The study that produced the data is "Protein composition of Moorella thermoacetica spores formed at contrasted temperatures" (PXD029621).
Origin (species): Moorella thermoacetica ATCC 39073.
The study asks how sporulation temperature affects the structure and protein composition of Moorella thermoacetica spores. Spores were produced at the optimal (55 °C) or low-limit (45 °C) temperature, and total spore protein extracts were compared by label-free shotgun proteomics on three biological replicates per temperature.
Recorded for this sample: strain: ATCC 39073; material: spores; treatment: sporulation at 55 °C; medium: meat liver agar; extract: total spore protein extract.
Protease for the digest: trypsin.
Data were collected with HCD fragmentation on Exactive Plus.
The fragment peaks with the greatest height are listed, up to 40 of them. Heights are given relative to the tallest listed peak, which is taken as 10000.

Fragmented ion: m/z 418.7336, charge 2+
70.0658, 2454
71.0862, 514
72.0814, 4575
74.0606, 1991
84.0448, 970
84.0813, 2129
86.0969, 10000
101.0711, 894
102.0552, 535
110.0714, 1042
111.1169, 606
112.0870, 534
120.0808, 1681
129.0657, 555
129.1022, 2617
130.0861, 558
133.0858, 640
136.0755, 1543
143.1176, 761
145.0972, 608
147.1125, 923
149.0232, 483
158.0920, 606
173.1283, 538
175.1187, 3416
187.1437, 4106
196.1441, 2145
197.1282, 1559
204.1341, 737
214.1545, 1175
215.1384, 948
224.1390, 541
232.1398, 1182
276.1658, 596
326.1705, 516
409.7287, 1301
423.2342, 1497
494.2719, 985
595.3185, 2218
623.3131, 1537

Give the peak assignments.
175.1187 (y1+ +R), 276.1658 (y2+ +T), 423.2342 (y3+ +F), 494.2719 (y4+ +A), 595.3185 (y5+ +T), 158.0920 (y1-NH3+), 224.1390 (b2-H2O+), 326.1705 (b3-NH3+), 101.0711 (a1+), 214.1545 (a2+), 409.7287 (parent-H2O++), 187.1437 (internal-IT-CO), 197.1282 (internal-IT-H2O), 215.1384 (internal-IT), 74.0606 (imm. T), 84.0448 (imm. Q-NH3), 86.0969 (imm. L/I), 112.0870 (imm. R-NH3), 120.0808 (imm. F)

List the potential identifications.
QITAFTR (very strong, 99%)

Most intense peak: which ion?
The ion imm. L/I gives the peak at m/z 86.0969; it corresponds to the immonium ion of leucine or isoleucine.

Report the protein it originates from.
Maltodextrin phosphorylase (Moth_1852, Q2RHD7), residues 558 to 564 (other genes whose proteins hold it: 1).

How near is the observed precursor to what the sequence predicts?
Calc. m/z 418.7349, error -3.1 ppm.